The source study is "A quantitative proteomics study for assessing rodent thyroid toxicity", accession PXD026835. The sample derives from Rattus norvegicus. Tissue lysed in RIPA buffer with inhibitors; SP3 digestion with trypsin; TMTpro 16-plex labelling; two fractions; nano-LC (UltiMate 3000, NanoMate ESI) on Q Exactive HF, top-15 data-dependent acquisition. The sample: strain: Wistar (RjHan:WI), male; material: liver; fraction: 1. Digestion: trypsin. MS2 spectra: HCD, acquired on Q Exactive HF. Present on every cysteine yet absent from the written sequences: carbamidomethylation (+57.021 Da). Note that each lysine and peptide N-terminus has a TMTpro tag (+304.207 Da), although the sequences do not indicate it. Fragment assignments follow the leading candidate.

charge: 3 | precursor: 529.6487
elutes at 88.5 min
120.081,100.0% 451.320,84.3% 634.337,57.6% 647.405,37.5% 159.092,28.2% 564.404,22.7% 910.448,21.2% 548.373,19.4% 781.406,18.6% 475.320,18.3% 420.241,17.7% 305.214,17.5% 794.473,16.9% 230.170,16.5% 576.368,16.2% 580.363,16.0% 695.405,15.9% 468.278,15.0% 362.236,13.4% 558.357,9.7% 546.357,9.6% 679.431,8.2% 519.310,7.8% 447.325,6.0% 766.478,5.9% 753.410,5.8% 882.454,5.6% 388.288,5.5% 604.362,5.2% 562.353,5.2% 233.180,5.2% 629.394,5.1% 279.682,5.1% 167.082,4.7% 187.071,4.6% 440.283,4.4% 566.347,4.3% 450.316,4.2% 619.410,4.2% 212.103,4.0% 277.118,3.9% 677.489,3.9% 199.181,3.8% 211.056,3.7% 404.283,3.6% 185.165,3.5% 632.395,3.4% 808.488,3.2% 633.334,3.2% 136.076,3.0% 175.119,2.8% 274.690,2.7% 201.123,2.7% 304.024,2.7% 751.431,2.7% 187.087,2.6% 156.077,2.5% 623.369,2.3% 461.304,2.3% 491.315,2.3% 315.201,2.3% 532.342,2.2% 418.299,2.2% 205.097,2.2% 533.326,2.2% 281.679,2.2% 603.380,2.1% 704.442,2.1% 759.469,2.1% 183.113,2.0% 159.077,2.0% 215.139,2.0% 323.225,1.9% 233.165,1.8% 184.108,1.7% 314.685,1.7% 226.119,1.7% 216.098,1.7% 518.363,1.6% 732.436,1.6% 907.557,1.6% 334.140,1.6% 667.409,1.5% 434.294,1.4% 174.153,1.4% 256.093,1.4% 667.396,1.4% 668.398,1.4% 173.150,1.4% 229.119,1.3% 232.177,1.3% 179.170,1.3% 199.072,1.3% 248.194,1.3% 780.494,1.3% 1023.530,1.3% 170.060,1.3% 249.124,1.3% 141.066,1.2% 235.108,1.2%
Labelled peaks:
| m/z | ion |
|---|---|
| 451.320 | y1+ +K |
| 564.404 | y2+ +I |
| 677.489 | y3+ +L |
| 420.241 | b1+ +D |
| 519.310 | b2+ +V |
| 634.337 | b3+ +D |
| 781.406 | b4+ +F |
| 910.448 | b5+ +E |
| 1023.530 | b6+ +L |
| 434.294 | y1-NH3+ |
| 491.315 | a2+ |
| 753.410 | a4+ |
| 882.454 | a5+ |
| 249.124 | int(FE-CO) |
| 277.118 | int(FE) |
| 120.081 | imm F |
| 305.214 | tag ion |
Match: DVDFELIK (prob. 99%)
Molecular formula: C61[13C]14H121N11[15N]4O21
Precursor error: +1.9 ppm
Share of listed intensity explained: 47%
Backbone bonds with an ion: 7 of 7
Source protein: T-complex protein 1 subunit epsilon (Cct5, Q68FQ0)
Location: 203-210
Protein's organism: Rattus norvegicus
Observed mass: 1585.924 Da